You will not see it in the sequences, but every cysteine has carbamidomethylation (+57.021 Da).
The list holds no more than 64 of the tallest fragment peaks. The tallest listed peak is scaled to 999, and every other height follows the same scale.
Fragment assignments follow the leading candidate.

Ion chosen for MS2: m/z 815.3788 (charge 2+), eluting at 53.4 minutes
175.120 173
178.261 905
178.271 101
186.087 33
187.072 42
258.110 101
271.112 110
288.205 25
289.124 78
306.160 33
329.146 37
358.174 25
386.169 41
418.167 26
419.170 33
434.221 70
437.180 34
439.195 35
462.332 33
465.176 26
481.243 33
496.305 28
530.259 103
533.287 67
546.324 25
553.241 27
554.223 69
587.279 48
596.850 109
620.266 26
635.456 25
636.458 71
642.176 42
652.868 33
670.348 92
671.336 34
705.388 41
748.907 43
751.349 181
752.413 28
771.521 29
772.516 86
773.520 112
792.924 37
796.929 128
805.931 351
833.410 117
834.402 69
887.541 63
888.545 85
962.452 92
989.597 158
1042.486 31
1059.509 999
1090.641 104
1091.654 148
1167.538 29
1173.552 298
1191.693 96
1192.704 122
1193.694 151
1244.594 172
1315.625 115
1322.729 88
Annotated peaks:
175.120  y1
306.160  y2
434.221  y3
533.287  y4
670.348  y5
833.410  y6
962.452  y7
1059.509  y8
530.259  y8^2
1173.552  y9
587.279  y9^2
1244.594  y10
1315.625  y11
751.349  y13^2
186.087  b3
386.169  b5
1042.486  y8-NH3
439.195  b6-H2O
553.241  b7-H2O
554.223  b7-NH3
358.174  a5
187.072  internal GE
258.110  internal AGE
329.146  internal AGEA
Putative peptide: GAGEAANPQ[+0.9840]YHVQMR
Posterior probability: 0.98
Lower-ranked matches: none
PTMs: deamidation on Q9
Molecular formula: C68H104N22O23S
Calculated mass: 1628.7365 Da
Error: +4.0 ppm
Backbone bonds with an ion: 13 of 14
Source protein: Hypothetical conserved protein (RHE_CH04117, Q2K2S6)
Measured neutral mass: 1628.743 Da
Residues whose order the peaks leave open: G1-A2

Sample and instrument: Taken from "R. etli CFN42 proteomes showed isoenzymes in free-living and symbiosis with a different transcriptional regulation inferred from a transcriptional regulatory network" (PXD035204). The origin of the sample is Rhizobium etli CFN 42. Sample conditions: strain: CFN42; material: bacteroids from root nodules; setting: symbiosis with Phaseolus vulgaris; time: 18 days post-inoculation. Proteolytic enzyme: trypsin. Instrument and fragmentation method: LTQ, HCD.